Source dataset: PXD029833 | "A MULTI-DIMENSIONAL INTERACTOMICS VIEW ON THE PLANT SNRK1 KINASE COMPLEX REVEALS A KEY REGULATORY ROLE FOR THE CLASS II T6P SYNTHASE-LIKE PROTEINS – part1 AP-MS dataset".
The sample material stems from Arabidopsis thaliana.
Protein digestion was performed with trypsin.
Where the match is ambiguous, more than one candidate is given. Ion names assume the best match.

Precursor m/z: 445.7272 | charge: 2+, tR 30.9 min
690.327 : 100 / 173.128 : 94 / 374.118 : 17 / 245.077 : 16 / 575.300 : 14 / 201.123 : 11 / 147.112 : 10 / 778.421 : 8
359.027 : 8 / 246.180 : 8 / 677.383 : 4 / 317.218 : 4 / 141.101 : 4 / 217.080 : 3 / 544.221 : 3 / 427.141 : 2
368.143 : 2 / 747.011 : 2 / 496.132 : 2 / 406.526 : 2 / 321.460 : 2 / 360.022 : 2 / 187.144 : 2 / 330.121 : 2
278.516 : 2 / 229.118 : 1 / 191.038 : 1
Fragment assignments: 147.112 is y1; 201.123 is a2; 229.118 is b2; 317.218 is y3; 575.300 is y5
Putative peptide: EVSEEVAK, probability 30%; or LSDEEGLK, probability 30%
Neutral mass: 889.440 Da